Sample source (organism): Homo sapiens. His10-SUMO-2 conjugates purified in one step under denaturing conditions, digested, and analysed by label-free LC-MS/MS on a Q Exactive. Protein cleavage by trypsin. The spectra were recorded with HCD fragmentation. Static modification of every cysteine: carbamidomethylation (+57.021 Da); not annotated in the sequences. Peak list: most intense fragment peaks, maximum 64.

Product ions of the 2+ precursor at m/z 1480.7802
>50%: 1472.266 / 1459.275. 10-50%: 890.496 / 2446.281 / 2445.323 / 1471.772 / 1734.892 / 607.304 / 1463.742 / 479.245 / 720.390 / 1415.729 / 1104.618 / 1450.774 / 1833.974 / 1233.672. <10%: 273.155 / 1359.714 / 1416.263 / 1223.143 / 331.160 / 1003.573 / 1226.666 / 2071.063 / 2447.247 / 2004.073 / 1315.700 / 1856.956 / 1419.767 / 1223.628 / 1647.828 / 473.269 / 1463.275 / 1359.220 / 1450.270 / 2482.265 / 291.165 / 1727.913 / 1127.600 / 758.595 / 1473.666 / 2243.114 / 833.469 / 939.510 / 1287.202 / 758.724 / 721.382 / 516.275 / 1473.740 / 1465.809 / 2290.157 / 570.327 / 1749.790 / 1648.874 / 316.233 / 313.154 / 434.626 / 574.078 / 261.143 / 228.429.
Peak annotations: 291.165 [y3 +SGK] | 479.245 [y5 +ST] | 607.304 [y6 +Q] | 720.390 [y7 +L] | 833.469 [y8 +L] | 890.496 [y9 +G] | 1003.573 [y10 +I] | 1104.618 [y11 +T] | 1233.672 [y12 +E] | 1419.767 [y14 +SV] | 1647.828 [y16 +NN] | 1734.892 [y17 +S] | 1833.974 [y18 +V] | 2004.073 [y20 +GI] | 2445.323 [y25] | 1223.143 [y25(2+)] | 1287.202 [y26(2+) +K] | 1315.700 [y27(2+) +G] | 1359.220 [y28(2+) +S] | 331.160 [b3 +[Carbamyl]-SLS] | 516.275 [b5 +GK] | 1127.600 [b12] | 1226.666 [b13 +V] | 1727.913 [b18] | 1856.956 [b19 +E] | 2071.063 [b21 +TI] | 2482.265 [b25] | 273.155 [y3-H2O] | 313.154 [b3-H2O] | 1471.772 [precursor-H2O(2+)] | 1472.266 [precursor-NH3(2+)] | 1359.714 [y28(2+)+i]
First choice: [Carbamyl]-SLSGKPSGSLGIVSNNSVETIGLLQSTSGK 0.99
Modified residues: carbamylation on the N-terminus; Precursor error: -0.1 ppm; Matched intensity: 63%; Protein: Zinc finger protein 281 (ZNF281, Q9Y2X9); Protein positions: 494-523; Organism: Homo sapiens; Neutral mass: 2959.546 Da; Residues the ladder does not order: S1-L2, P6-L10, G11-I12, S17-V18, S26-T27, S28-K30